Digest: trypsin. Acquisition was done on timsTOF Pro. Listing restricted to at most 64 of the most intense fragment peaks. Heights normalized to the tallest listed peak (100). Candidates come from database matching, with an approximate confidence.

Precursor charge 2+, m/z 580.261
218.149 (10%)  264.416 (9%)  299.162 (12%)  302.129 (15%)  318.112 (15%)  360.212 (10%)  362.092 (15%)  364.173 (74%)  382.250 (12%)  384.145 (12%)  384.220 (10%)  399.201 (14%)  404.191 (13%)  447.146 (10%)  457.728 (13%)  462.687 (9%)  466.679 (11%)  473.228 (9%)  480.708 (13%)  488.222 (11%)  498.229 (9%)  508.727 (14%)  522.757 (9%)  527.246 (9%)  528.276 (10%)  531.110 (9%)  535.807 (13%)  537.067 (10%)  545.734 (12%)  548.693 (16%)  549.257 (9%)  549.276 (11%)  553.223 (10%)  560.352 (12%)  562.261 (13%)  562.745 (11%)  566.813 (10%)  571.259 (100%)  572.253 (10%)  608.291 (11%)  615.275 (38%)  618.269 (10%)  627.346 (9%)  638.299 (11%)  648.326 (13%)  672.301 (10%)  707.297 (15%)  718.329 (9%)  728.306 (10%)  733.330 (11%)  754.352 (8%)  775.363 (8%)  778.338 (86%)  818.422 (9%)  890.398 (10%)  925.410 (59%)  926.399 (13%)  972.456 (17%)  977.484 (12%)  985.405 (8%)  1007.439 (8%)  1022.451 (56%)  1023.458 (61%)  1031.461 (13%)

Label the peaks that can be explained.
- 399.201: y3
- 615.275: y5
- 778.338: y6
- 925.410: y7
- 1022.451: y8
- 985.405: b8
- 364.173: b3-H2O
- 571.259: p-H2O++
- 1023.458: y8 iso1

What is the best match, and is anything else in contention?
HPFYSEHSR
How sure: 99%

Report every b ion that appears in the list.
b8.

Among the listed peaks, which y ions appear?
y3, y5, y6, y7 and y8.